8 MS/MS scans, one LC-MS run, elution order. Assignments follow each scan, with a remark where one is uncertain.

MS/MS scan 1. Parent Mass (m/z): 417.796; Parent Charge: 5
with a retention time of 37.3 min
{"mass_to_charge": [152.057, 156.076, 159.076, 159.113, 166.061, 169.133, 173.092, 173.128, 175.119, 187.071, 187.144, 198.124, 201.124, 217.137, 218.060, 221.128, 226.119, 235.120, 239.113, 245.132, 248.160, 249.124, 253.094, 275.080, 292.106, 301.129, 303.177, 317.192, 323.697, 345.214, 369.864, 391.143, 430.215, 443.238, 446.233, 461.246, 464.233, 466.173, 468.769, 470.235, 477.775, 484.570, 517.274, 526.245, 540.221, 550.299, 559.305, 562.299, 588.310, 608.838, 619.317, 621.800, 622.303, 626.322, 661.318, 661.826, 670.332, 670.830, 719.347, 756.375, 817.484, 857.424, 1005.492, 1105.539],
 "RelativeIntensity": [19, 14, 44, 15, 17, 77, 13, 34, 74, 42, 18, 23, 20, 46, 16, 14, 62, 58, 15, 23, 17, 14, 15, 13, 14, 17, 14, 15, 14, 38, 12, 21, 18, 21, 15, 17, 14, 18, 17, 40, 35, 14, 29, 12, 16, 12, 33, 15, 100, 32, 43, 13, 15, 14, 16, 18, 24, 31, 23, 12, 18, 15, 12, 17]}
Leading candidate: FTC[+57.0215]GGC[+57.0215]GEVYHDKTKPTK (probable)
Order not shown by the fragments: F1-T2, C3-G4, G5-E8, D12-K15, T17-K18
Interpreted peaks: 221.13 [a2], 248.16 [y2], 249.12 [b2], 345.21 [y3], 391.14 [b3-H2O], 466.17 [b4], 468.77 [y8-H2O++], 477.78 [y8++], 550.30 [y9-H2O++], 559.31 [y9++], 608.84 [y10++], 817.48 [y7]
Apparently also in the isolation window: VPQPHTFTHGTSAQR (4+), giving 175.12 [y1], 303.18 [y2], 461.25 [y4], 562.30 [y5], 619.32 [y6], 756.38 [y7], 857.42 [y8], 1105.54 [y10]

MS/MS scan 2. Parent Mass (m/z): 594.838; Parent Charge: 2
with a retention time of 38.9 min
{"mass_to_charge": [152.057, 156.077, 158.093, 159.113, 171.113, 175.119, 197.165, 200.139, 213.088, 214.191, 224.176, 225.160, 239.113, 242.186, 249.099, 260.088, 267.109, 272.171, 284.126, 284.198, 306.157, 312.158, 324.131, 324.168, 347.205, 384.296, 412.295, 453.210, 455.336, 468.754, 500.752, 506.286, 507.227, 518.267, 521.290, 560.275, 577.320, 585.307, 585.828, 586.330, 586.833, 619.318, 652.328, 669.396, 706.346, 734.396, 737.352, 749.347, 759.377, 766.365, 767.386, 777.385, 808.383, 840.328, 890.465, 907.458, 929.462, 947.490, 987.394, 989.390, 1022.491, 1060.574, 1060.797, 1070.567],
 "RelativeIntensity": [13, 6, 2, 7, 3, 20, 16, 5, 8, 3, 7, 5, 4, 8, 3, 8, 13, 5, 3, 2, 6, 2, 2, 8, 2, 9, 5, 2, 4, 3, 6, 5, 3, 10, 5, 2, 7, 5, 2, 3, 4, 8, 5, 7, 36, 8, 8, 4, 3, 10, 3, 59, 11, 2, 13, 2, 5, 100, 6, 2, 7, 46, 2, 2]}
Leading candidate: KLGLASTGNATR (secure)
Order not shown by the fragments: G8-N9, A10-T11
Interpreted peaks: 158.09 [y1-NH3], 171.11 [internal LG], 175.12 [y1], 214.19 [a2], 224.18 [b2-H2O], 225.16 [b2-NH3], 242.19 [b2], 284.20 [internal LGL], 347.21 [y3], 384.30 [a4], 412.30 [b4], 518.27 [y5], 585.83 [precursor-H2O++], 586.33 [precursor-NH3++], 619.32 [y6], 706.35 [y7], 759.38 [y8-H2O], 777.39 [y8], 890.47 [y9], 947.49 [y10], 1060.57 [y11]
Apparently also in the isolation window: APDVAC[+57.0215]APHPR (2+), giving 272.17 [y2], 284.13 [b3], 506.29 [y4], 577.32 [y5], 737.35 [y6], 808.38 [y7], 907.46 [y8]

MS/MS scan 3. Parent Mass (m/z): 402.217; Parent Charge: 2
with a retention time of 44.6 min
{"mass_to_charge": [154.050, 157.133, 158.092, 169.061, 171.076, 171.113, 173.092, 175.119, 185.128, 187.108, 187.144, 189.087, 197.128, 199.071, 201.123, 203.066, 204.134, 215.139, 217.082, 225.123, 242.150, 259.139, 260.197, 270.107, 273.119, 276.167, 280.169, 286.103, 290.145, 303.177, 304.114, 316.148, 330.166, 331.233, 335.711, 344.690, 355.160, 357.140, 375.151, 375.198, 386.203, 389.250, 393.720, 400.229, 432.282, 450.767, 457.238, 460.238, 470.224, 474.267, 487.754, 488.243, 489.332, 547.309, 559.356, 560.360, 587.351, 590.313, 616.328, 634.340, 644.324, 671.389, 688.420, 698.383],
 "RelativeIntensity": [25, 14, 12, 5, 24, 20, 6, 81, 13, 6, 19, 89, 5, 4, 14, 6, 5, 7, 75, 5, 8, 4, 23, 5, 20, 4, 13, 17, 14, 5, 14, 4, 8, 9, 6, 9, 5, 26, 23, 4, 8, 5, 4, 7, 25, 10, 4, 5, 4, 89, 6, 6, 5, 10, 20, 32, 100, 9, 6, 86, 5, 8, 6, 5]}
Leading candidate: SELAIDR (uncertain) or SELALDR (uncertain)
Interpreted peaks, assuming the first: 157.13 [internal LA-CO], 158.09 [y1-NH3], 175.12 [y1], 185.13 [internal LA], 189.09 [a2], 199.07 [b2-H2O], 217.08 [b2], 273.12 [y2-NH3], 290.15 [y2], 330.17 [b3], 386.20 [y3-NH3], 457.24 [y4-NH3], 474.27 [y4], 587.35 [y5], 698.38 [y6-H2O]
Apparently also in the isolation window: GLSDTALK (2+), giving 171.11 [b2], 260.20 [y2], 331.23 [y3], 432.28 [y4], 547.31 [y5], 634.34 [y6]

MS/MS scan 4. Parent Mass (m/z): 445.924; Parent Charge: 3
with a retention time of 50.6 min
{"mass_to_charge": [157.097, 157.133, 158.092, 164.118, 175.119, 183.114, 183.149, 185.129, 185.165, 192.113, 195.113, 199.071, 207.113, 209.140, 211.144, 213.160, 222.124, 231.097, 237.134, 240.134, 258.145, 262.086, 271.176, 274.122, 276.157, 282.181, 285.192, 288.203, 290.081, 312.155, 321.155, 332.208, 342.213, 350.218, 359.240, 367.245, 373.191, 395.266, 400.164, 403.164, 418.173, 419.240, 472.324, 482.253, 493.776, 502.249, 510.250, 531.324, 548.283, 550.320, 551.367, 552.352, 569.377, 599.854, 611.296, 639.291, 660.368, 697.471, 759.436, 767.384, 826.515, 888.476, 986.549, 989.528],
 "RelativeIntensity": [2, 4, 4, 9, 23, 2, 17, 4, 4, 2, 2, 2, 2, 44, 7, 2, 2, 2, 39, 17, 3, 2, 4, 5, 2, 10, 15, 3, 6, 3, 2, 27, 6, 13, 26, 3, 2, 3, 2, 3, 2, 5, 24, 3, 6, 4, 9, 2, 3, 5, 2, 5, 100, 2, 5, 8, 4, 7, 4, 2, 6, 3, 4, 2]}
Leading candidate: HVLC[+57.0215]EKPIALR (secure)
Order not shown by the fragments: none
Interpreted peaks: 157.13 [internal IA-CO], 158.09 [y1-NH3], 175.12 [y1], 183.15 [internal PI-CO], 185.13 [internal IA], 185.17 [internal VL-CO], 209.14 [a2], 211.14 [internal PI], 213.16 [internal VL], 237.13 [b2], 240.13 [internal EK-H2O], 258.15 [internal EK], 262.09 [internal C[+57.0215]E-CO], 271.18 [y2-NH3], 274.12 [internal LC[+57.0215]], 282.18 [internal PIA], 285.19 [y5++], 288.20 [y2], 290.08 [internal C[+57.0215]E], 332.21 [b3-H2O], 342.21 [y3-NH3], 350.22 [b3], 359.24 [y3], 373.19 [internal VLC[+57.0215]], 395.27 [internal PIAL], 400.16 [internal C[+57.0215]EK-H2O], 403.16 [internal LC[+57.0215]E], 418.17 [internal C[+57.0215]EK], 472.32 [y4], 482.25 [a4], 493.78 [y8++], 510.25 [b4], 550.32 [y9++], 552.35 [y5-NH3], 569.38 [y5], 599.85 [y10++], 611.30 [a5], 639.29 [b5], 697.47 [y6], 767.38 [b6], 826.52 [y7], 986.55 [y8]
Apparently also in the isolation window: VGGMTEVEVKER (3+), giving 157.10 [b2], 531.32 [y4], 660.37 [y5], 759.44 [y6], 888.48 [y7], 989.53 [y8]

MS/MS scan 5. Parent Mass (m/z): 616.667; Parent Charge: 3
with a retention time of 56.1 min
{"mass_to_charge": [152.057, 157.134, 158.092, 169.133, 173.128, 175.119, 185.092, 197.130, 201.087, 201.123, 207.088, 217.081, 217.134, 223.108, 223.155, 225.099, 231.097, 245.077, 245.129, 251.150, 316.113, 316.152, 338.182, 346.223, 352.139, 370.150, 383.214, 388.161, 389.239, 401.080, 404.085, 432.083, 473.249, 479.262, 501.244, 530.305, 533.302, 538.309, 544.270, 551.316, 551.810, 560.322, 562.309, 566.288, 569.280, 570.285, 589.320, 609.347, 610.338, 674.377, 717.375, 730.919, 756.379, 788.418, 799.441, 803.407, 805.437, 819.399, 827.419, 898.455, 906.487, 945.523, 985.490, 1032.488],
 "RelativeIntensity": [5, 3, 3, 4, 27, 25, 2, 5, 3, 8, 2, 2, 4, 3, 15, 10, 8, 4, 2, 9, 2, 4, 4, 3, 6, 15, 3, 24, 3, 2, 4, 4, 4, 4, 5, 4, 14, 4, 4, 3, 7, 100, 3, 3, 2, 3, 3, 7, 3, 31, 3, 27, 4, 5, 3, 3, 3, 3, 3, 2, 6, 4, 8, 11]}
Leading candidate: YSHILDPVTGRPVTHR (probable)
Order not shown by the fragments: L5-D6, P7-R11, P12-H15
Interpreted peaks: 158.09 [y1-NH3], 169.13 [internal PV-CO], 175.12 [y1], 197.13 [internal PV], 207.09 [internal SH-H2O], 223.11 [a2], 223.16 [internal HI-CO], 225.10 [internal SH], 251.15 [internal HI], 338.18 [internal SHI], 370.15 [b3-H2O], 388.16 [b3], 473.25 [a4], 479.26 [internal HILD], 501.24 [b4], 533.30 [y14+++], 551.32 [y10-H2O++], 551.81 [y10-NH3++], 560.32 [y10++], 562.31 [y15+++], 609.35 [y5], 674.38 [y12++], 730.92 [y13++], 805.44 [y7-NH3], 906.49 [y8-NH3]
Apparently also in the isolation window: SLDEAQAEIEK (2+), giving 201.12 [b2], 316.15 [b3], 389.24 [y3], 589.32 [y5], 717.38 [y6], 788.42 [y7], 1032.49 [y9]

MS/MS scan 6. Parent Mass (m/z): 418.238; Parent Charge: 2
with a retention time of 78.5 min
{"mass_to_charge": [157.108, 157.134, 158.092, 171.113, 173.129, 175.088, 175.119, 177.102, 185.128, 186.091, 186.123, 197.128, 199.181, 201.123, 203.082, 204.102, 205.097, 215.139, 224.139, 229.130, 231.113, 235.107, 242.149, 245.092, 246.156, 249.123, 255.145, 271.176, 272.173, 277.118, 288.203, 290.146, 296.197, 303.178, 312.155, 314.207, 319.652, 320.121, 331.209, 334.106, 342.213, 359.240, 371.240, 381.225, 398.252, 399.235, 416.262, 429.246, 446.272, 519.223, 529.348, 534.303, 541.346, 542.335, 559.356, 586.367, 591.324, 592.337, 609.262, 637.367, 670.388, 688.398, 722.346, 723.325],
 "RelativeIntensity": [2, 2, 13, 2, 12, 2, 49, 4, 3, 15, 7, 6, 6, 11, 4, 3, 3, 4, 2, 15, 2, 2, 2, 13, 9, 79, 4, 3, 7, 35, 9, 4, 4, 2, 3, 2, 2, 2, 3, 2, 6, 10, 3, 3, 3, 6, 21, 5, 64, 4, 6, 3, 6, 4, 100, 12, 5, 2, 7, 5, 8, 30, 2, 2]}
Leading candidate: FEISLAR (secure)
Order not shown by the fragments: none
Interpreted peaks: 157.11 [y1-H2O], 157.13 [internal LA-CO], 158.09 [y1-NH3], 173.13 [internal IS-CO], 175.12 [y1], 185.13 [internal LA], 201.12 [internal IS], 229.13 [y2-NH3], 246.16 [y2], 249.12 [a2], 271.18 [y5-H2O++], 277.12 [b2], 296.20 [internal ISL-H2O], 314.21 [internal ISL], 342.21 [y3-NH3], 359.24 [y3], 429.25 [y4-NH3], 446.27 [y4], 541.35 [y5-H2O], 542.34 [y5-NH3], 559.36 [y5], 670.39 [y6-H2O], 688.40 [y6]
Apparently also in the isolation window: GKMSDFGLQLR (3+), giving 186.12 [b2], 288.20 [y2], 416.26 [y3], 519.22 [b5], 529.35 [y4], 586.37 [y5]

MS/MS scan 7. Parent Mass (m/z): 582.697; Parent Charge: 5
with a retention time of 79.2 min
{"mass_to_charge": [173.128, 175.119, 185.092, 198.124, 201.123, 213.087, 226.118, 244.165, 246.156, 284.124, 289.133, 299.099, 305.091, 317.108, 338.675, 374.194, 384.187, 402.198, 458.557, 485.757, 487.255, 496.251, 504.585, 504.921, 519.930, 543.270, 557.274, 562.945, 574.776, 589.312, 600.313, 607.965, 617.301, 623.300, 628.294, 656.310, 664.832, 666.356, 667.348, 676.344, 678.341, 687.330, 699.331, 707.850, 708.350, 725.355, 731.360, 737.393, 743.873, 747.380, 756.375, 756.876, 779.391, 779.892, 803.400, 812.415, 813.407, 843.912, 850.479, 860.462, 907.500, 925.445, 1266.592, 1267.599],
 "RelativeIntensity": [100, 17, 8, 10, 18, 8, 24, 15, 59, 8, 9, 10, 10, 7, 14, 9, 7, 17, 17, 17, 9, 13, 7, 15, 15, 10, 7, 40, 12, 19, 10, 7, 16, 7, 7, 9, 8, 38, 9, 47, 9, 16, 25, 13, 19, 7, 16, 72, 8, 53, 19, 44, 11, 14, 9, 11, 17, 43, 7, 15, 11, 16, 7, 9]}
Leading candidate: SIPQSGGGPIERHEQLAEYLASGC[+57.0215]KPK (uncertain)
Interpreted peaks: 173.13 [a2], 201.12 [b2], 226.12 [y6+++], 244.17 [y2], 305.09 [internal SGC[+57.0215]], 338.68 [y6++], 374.19 [y7++], 589.31 [y5], 676.34 [y6], 747.38 [y7], 860.46 [y8]

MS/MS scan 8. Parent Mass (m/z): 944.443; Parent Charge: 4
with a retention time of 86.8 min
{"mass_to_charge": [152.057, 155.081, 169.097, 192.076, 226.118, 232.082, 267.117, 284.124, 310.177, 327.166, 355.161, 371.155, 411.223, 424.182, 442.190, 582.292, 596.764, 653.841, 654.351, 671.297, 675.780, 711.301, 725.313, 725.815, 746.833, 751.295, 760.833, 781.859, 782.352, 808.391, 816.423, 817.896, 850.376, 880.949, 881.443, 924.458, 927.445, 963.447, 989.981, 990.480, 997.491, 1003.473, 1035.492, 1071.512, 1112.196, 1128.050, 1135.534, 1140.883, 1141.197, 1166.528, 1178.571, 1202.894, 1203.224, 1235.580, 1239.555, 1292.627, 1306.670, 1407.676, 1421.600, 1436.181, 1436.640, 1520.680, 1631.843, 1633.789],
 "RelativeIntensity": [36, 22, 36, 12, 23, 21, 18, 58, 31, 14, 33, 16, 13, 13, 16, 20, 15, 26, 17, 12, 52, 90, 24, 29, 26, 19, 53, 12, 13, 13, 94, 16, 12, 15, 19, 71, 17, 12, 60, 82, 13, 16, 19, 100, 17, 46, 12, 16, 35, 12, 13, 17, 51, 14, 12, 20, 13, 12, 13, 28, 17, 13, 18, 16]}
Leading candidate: APGESASAPHGTEGGDVIYMSEPLDRPQTLEGNTYK (probable)
Order not shown by the fragments: A1-P2, A6-A8, P9-E13, G14-D16, P23-D25, R26-E31, G32-N33, Y35-K36
Interpreted peaks: 155.08 [internal PG], 169.10 [b2], 226.12 [b3], 284.12 [internal PGE], 310.18 [y2], 327.17 [a4], 355.16 [b4], 371.16 [internal PGES], 411.22 [y3], 424.18 [b5-H2O], 442.19 [b5], 582.29 [y5], 596.76 [b13++], 653.84 [y11++], 671.30 [b8], 711.30 [b16++], 760.83 [b17++], 816.42 [y14++], 880.95 [y15++], 881.44 [y15++ iso1], 924.46 [y16++], 989.98 [y17++], 990.48 [y17++ iso1], 1035.49 [y28+++], 1071.51 [y18++], 1128.05 [y19++], 1140.88 [y32+++], 1202.89 [y34+++], 1203.22 [y34+++ iso1], 1306.67 [y11], 1421.60 [b16], 1631.84 [y14]

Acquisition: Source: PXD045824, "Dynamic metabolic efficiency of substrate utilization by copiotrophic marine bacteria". The study covers Alteromonas macleodii and Ruegeria pomeroyi DSS-3. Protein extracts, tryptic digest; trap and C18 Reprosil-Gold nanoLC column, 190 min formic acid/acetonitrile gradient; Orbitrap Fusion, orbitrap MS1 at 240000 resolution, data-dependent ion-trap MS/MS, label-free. The sample: strain: DSS-3; material: cells; medium: glucose + acetate. Peptides were generated by digestion with trypsin. Spectra from Orbitrap Fusion.